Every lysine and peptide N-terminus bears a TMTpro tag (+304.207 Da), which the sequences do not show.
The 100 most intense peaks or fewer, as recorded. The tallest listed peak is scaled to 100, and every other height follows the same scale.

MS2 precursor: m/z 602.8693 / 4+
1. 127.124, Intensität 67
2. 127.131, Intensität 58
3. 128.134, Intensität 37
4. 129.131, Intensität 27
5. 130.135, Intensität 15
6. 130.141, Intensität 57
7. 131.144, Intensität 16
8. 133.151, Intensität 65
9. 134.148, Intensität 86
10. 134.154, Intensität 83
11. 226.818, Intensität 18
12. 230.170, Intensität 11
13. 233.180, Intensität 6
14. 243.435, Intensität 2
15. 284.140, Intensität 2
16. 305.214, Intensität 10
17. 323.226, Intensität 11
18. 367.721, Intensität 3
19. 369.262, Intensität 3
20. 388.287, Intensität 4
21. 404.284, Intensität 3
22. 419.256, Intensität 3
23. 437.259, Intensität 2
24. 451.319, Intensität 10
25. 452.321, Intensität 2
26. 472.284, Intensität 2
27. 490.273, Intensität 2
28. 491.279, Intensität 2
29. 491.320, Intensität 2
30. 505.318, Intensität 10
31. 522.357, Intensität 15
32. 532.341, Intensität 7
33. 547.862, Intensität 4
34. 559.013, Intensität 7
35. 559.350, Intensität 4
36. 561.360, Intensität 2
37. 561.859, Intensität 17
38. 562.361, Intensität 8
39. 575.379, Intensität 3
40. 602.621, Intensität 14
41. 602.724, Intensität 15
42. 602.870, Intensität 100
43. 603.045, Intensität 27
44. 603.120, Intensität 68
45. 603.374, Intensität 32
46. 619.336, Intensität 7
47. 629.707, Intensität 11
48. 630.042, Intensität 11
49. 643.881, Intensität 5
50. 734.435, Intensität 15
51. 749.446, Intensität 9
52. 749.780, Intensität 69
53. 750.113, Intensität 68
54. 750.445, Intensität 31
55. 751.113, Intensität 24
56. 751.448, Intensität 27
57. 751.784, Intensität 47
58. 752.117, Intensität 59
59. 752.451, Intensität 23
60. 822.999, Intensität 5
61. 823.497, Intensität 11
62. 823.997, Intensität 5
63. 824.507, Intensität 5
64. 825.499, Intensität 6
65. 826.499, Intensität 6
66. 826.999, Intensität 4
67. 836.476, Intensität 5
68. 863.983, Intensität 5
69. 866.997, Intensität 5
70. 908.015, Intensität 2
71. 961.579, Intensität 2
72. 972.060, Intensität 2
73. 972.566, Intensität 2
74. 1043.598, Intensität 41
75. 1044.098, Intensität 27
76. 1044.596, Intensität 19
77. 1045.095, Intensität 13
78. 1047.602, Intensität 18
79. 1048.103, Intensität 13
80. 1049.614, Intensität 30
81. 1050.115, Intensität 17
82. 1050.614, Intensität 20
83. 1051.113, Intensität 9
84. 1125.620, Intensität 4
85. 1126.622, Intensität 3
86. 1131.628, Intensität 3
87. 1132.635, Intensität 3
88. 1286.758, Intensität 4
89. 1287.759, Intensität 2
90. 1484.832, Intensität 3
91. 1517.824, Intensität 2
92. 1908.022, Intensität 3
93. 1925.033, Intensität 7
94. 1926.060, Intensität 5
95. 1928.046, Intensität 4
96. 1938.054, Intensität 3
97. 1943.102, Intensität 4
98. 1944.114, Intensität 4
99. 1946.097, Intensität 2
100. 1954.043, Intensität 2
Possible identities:
1. KNGTLPWLRPDAK	confident
PTMs: only the fixed ones | Chemical formula: C92[13C]21H185N23[15N]6O27 | Calculated mass: 2407.4521 Da | Explained intensity: 51% | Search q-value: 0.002 | Precursor neutral mass: 2407.448 Da
Fragment ions: 127.124 reporter ion; 127.131 reporter ion; 128.134 reporter ion; 129.131 reporter ion; 130.135 reporter ion; 130.141 reporter ion; 131.144 reporter ion; 133.151 reporter ion; 134.148 reporter ion; 134.154 reporter ion; 305.214 cleaved tag; 367.721 y4++; 369.262 b1++; 437.259 y5-NH3++; 451.319 y1; 452.321 y1 iso1; 505.318 b4++; 522.357 y2; 559.013 b9+++; 559.350 b9+++ iso1; 561.859 b5++; 562.361 b5++ iso1; 602.870 precursor++++; 603.120 precursor++++ iso1; 603.374 precursor++++ iso2; 629.707 b11+++; 630.042 b11+++ iso1; 643.881 y8++; 734.435 y4; 836.476 y12++; 1286.758 y8; 1287.759 y8 iso1

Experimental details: Digestion protease: trypsin. The experiment used Orbitrap Fusion Lumos as its mass spectrometer.